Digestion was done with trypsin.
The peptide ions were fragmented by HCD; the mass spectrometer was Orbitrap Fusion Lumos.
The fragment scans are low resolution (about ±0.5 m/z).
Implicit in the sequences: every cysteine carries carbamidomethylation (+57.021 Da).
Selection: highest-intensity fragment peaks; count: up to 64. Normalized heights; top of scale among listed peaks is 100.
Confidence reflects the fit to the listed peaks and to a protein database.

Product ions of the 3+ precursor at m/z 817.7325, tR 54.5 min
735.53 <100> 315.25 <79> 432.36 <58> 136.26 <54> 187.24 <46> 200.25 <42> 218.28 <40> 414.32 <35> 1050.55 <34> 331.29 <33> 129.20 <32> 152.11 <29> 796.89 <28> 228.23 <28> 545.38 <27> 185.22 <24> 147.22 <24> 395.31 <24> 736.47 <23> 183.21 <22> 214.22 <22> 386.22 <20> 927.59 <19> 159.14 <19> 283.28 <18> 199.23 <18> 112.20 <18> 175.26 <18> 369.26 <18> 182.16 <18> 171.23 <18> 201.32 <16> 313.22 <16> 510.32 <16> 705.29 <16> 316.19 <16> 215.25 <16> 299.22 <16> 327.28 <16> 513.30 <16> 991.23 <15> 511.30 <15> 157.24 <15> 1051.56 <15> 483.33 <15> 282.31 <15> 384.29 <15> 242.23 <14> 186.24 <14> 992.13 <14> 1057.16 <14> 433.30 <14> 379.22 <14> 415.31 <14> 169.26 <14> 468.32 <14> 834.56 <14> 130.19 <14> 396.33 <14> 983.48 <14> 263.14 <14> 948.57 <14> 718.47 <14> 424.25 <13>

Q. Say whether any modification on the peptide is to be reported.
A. Yes: oxidation on M12 and oxidation to kynurenine on W17.

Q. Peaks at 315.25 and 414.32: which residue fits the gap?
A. The gap equals 99.07 and corresponds to valine (V), which has a residue mass of 99.07.

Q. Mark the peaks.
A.
147.22: y1 +K
218.28: y2 +A
331.29: y3 +L
432.36: y4 +T
545.38: y5 +L
735.53: y6 +W(kyn)
834.56: y7 +V
948.57: y8 +N
187.24: b2 +GE
315.25: b3 +Q
414.32: b4 +V
513.30: b5 +V
129.20: y1-18
200.25: y2-18
718.47: y6-17
159.14: a2
433.30: y4 isotope
736.47: y6 isotope

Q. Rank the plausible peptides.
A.
#1 GEQVVNIGSQDM(ox)NDNVW(kyn)LTLAK, 90%

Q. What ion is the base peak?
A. What appears at m/z 735.53 is y6, namely the last 6 residues (WLTLAK), charge 1+.

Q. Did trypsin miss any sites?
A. There are none.

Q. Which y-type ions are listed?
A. y1, y2, y3, y4, y5, y6, y7 and y8.